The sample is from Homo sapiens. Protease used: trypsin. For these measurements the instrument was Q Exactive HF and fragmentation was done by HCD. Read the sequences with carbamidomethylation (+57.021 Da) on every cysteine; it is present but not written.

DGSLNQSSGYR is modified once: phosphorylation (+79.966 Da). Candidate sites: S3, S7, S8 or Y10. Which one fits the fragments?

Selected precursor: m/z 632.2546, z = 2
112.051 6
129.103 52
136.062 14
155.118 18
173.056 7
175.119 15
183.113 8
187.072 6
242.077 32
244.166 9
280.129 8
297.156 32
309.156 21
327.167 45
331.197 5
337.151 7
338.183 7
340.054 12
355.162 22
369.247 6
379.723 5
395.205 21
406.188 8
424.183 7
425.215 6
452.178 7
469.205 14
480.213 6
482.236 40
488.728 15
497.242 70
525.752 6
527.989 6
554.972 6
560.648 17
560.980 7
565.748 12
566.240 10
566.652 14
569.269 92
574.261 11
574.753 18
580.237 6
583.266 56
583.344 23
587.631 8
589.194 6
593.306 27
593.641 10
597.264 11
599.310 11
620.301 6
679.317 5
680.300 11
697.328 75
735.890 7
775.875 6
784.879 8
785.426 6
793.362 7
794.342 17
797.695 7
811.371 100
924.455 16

Answer: S3 (DGS[Phospho]LNQSSGYR). The evidence from y5 at 569.269, y6 at 697.328 and y7 at 811.371 fits S3 and not S7. Ion(s) y5 at 569.269, y6 at 697.328 and y7 at 811.371: match for S3, no match for S8. Putting the modification on S3 matches y5 at 569.269, y6 at 697.328 and y7 at 811.371; putting it on Y10 does not.

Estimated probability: 0.99
Assigned peaks: {"173.056": "b2", "175.119": "y1", "242.077": "b3-H3PO4", "338.183": "y2", "340.054": "b3", "355.162": "b4-H3PO4", "395.205": "y3", "406.188": "y7 2+", "469.205": "b5-H3PO4", "482.236": "y4", "497.242": "y9-H3PO4 2+", "525.752": "y10-H3PO4 2+", "569.269": "y5", "583.266": "precursor-H3PO4 2+", "597.264": "b6-H3PO4", "679.317": "y6-H2O", "680.300": "y6-NH3", "697.328": "y6", "793.362": "y7-H2O", "794.342": "y7-NH3", "811.371": "y7", "924.455": "y8"}